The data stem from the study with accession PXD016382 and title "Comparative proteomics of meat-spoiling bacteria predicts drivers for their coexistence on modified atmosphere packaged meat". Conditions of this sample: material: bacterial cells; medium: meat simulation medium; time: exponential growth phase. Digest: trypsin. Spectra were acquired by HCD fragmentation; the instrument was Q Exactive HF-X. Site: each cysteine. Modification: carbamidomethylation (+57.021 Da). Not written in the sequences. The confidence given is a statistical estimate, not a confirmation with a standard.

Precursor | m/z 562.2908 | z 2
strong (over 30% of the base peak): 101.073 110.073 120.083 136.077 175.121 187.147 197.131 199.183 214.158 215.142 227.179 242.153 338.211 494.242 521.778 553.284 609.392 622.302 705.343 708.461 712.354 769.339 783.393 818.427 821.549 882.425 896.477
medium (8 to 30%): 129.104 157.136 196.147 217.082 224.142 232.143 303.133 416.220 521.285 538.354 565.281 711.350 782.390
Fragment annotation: 175.121 -> y(1) | 494.242 -> y(4) | 565.281 -> y(5) | 622.302 -> y(6) | 769.339 -> y(7) | 882.425 -> y(8) | 242.153 -> b(2) | 705.343 -> y(7)-CH4SO | 818.427 -> y(8)-CH4SO | 224.142 -> b(2)-H2O | 338.211 -> b(3)-NH3 | 101.073 -> a(1) | 214.158 -> a(2) | 553.284 -> precursor-H2O^2 | 120.083 -> imm. F
Match: QLLM[Oxidation]GAGFDR (99%)
Modified residues: oxidation on M4; Molecular formula: C48H78N14O15S; Mass error: +15.9 ppm; Bonds covered: 6 of 9; Measured neutral mass: 1122.567 Da